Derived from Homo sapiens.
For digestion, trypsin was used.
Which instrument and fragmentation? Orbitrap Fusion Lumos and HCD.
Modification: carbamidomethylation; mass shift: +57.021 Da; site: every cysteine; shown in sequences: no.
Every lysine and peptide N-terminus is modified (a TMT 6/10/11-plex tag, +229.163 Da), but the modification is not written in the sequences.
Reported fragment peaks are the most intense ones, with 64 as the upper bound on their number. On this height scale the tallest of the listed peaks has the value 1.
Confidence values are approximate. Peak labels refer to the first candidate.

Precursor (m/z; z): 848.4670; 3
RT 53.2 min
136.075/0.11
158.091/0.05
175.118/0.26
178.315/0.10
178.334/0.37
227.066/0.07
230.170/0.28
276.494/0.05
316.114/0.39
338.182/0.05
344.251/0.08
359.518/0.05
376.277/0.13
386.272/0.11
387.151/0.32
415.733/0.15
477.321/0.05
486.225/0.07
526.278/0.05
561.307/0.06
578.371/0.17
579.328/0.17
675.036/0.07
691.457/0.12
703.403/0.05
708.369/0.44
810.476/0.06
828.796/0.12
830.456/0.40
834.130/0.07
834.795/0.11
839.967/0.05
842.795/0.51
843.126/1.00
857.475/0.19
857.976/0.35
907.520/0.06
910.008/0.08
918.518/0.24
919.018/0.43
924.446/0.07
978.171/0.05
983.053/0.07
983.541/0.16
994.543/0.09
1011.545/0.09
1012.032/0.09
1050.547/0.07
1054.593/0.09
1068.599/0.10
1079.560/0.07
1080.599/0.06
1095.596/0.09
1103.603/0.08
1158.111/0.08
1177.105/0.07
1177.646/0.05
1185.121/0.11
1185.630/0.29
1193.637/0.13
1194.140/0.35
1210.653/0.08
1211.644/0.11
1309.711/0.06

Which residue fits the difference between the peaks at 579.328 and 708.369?
For a gap of 129.041, the match is glutamate (E), with residue mass 129.043.

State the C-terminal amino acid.
Arginine, written R.

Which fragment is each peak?
  175.118 y1
  338.182 y2
  579.328 y5
  708.369 y6
  924.446 y8
  857.475 y13 2+
  1079.560 y17 2+
  386.272 b1
  830.456 b5
  415.733 b5 2+
  1050.547 b7
  810.476 b10 2+
  918.518 b12 2+
  983.053 b13 2+
  1011.545 b14 2+
  1103.603 b16 2+
  1185.121 b17 2+
  158.091 y1-NH3
  910.008 b12-NH3 2+
  842.795 parent-NH3 3+
  136.075 Imm-Y
  230.170 cleaved tag
  843.126 parent-NH3 3+ 13C
  857.976 y13 2+ 13C
  919.018 b12 2+ 13C
  1185.630 b17 2+ 13C

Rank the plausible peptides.
RLSEDYGVLKTDEGIAYR, secure